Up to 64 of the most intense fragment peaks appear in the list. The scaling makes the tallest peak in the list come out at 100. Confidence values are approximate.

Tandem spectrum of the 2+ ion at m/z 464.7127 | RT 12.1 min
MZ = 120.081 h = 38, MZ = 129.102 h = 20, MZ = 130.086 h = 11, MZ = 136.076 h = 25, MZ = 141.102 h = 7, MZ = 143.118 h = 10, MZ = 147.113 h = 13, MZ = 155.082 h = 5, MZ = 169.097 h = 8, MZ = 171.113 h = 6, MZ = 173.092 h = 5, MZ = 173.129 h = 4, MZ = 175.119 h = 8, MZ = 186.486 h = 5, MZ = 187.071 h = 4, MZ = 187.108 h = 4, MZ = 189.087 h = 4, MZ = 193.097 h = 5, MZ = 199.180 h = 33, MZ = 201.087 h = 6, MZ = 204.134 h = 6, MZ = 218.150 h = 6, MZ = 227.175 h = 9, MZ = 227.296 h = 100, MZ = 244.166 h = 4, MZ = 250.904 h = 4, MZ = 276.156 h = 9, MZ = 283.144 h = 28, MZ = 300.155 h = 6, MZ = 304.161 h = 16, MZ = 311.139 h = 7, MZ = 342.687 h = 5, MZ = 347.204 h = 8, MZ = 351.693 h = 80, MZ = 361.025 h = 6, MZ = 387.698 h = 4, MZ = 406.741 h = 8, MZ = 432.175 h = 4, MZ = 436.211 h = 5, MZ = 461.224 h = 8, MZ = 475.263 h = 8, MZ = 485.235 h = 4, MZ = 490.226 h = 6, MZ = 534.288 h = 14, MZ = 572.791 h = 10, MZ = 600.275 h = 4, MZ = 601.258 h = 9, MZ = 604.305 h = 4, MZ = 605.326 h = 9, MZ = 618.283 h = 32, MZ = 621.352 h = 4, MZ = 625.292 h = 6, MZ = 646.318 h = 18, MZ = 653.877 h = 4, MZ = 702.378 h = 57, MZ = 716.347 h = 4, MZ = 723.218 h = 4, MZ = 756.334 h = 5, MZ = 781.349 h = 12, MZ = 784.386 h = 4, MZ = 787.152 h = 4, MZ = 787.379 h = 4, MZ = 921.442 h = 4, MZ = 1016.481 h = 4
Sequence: FYQADER - 0.99
Precursor error: +2.4 ppm; Share of listed intensity explained: 24%; Source protein: Lysosome membrane protein 2 (SCARB2, Q14108); Residues: 342-348; Species: Homo sapiens; Cleavage: one end was not made by the enzyme
Assigned peaks: 120.08 [F immonium] | 136.08 [Y immonium] | 175.12 [y1] | 283.14 [a2] | 304.16 [y2] | 311.14 [b2] | 490.23 [y4] | 600.28 [y5-H2O] | 601.26 [y5-NH3] | 618.28 [y5] | 781.35 [y6]

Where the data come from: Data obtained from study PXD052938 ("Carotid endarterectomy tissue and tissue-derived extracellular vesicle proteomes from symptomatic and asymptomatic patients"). Organism(s): Homo sapiens. Peptides were produced with trypsin as the protease. Instrument and fragmentation method: Orbitrap Exploris 480, HCD.